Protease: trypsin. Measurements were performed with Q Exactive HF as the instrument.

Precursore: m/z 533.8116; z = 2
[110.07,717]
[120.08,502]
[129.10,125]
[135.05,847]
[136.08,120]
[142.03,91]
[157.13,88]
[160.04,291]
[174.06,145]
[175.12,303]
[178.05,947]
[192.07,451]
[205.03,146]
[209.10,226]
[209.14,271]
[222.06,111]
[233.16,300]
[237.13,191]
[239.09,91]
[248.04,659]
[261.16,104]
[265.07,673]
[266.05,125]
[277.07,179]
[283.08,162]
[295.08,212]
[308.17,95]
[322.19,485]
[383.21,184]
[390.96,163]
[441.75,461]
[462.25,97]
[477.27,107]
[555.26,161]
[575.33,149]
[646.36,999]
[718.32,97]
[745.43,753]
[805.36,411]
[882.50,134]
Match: IAHVALWTR
Reliability: 0.99
Elemental formula: C50H79N15O11; Theoretical neutral mass: 1065.6083 Da; Error: +0.3 ppm; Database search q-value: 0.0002
Peak assignments: y5 = 646.36; y6 = 745.43; H immonium = 110.07; b3 = 322.19; y7++ = 441.75; y1 = 175.12; y4 = 575.33; y7 = 882.50; y8++ = 477.27; y3 = 462.25; AHV internal = 308.17; a2 = 157.13
Probable co-eluting peptide: LFSYGDAHR [z=2] - b2 = 261.16; y3 = 383.21; y5 = 555.26; y6 = 718.32; y7 = 805.36